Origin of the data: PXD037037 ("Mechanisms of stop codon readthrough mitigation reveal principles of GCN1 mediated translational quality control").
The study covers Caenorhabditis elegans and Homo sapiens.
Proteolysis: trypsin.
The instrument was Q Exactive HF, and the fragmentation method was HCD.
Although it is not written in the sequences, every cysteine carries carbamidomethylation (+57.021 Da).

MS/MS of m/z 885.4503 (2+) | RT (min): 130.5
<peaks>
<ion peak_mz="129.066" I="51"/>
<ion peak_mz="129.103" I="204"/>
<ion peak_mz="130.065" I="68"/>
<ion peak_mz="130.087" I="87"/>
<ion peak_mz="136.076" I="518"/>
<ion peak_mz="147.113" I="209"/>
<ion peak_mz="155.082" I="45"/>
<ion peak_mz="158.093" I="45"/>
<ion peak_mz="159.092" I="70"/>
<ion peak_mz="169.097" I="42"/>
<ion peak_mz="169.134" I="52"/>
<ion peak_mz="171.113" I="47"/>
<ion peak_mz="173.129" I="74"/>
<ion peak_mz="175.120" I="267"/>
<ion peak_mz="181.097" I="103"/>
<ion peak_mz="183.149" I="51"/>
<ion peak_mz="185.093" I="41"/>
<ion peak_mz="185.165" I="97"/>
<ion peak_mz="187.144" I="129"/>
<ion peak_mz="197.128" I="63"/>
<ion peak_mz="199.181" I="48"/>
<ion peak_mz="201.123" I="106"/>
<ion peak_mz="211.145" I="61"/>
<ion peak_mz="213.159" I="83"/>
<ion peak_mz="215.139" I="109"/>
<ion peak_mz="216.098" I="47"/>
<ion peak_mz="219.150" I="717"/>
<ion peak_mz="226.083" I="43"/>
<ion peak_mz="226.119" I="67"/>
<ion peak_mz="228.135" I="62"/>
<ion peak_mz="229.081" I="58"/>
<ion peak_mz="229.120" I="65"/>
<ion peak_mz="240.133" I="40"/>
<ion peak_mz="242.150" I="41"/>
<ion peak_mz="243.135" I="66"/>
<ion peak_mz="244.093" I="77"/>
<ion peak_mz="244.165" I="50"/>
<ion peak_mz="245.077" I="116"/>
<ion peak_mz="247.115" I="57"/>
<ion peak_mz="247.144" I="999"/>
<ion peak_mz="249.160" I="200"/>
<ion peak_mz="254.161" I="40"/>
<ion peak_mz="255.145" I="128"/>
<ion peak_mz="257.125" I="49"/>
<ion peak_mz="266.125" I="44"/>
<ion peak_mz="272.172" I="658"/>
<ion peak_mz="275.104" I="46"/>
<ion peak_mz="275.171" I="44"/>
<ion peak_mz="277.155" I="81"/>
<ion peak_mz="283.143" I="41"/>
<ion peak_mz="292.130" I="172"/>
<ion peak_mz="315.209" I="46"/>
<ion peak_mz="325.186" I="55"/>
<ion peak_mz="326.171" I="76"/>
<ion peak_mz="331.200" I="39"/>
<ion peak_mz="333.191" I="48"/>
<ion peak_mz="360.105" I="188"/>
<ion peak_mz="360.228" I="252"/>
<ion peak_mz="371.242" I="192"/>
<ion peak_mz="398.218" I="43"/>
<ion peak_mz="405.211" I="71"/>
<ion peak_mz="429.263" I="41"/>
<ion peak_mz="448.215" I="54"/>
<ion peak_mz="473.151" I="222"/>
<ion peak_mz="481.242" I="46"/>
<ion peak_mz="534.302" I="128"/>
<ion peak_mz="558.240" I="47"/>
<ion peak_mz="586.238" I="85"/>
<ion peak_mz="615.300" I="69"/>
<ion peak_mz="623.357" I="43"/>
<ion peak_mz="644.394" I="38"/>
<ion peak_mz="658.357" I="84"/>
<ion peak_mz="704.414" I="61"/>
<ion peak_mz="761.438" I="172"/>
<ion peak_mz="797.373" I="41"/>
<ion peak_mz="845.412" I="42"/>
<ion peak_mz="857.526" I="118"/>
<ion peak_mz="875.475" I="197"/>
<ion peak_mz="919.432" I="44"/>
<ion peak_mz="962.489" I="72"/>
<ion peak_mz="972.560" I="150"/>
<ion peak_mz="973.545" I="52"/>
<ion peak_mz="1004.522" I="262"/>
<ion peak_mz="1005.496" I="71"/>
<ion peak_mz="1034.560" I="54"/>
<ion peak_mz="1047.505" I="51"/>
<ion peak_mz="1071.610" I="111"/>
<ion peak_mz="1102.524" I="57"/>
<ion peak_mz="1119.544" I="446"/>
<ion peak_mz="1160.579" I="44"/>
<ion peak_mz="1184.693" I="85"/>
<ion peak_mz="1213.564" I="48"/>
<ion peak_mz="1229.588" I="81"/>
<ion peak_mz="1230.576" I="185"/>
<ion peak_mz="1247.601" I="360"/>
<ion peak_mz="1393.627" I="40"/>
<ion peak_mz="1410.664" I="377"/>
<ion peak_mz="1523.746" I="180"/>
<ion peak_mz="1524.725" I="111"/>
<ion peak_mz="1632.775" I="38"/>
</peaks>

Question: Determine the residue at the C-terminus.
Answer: It is arginine (R).

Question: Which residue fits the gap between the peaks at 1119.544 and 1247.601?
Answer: The two peaks differ by 128.057; this matches glutamine (Q), residue mass 128.059.

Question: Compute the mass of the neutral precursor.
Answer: 1768.886 Da, obtained as 2 × (m/z − 1.00728).

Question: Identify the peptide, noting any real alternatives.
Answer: FVLYQDENGGLYVPR (confidence 99%)

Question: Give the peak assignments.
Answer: 175.120 = y1 +R; 272.172 = y2 +P; 371.242 = y3 +V; 534.302 = y4 +Y; 704.414 = y6 +GL; 761.438 = y7 +G; 875.475 = y8 +N; 1004.522 = y9 +E; 1119.544 = y10 +D; 1247.601 = y11 +Q; 1410.664 = y12 +Y; 1523.746 = y13 +L; 247.144 = b2 +FV; 360.228 = b3 +L; 158.093 = y1-17; 254.161 = y2-18; 255.145 = y2-17; 1102.524 = y10-17; 1229.588 = y11-18; 1230.576 = y11-17; 615.300 = y11-18^2; 1393.627 = y12-17; 219.150 = a2; 169.134 = internal VP-28; 171.113 = internal GL; 185.165 = internal VL-28; 197.128 = internal VP; 213.159 = internal VL; 216.098 = internal QD-28; 228.135 = internal GGL; 244.093 = internal QD; 245.077 = internal DE; 249.160 = internal LY-28; 277.155 = internal LY; 292.130 = internal YQ; 405.211 = internal LYQ; 136.076 = imm Y

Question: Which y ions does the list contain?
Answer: y1, y2, y3, y4, y6, y7, y8, y9, y10, y11, y12 and y13.

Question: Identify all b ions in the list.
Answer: b2 and b3.